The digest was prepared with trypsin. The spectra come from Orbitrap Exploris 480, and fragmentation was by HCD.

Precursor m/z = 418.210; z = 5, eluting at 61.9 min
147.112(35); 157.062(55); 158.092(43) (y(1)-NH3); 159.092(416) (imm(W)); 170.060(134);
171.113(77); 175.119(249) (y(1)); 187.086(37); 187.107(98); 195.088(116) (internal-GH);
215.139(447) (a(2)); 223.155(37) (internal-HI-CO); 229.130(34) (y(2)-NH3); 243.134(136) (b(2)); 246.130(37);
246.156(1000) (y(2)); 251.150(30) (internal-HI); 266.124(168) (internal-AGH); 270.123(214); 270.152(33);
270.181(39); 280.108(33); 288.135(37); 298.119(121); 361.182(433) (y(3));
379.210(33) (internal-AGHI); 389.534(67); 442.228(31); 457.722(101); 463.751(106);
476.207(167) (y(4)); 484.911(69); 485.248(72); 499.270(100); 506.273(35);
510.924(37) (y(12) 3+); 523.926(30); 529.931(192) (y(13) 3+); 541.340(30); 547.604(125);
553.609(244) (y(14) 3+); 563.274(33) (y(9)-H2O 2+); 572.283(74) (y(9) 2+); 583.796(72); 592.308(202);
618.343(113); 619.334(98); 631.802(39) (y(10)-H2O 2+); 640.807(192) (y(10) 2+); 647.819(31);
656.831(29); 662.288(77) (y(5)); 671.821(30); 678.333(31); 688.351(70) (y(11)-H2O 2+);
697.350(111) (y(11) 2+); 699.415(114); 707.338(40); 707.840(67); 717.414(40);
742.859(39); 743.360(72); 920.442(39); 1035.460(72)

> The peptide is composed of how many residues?
Residues: 17.

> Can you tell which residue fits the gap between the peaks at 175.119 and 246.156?
Gap 71.037: alanine (A), residue mass 71.037.

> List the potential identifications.
LEWAGHIHIRPDWDDAR
Confidence in the match: very high

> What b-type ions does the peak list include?
b2.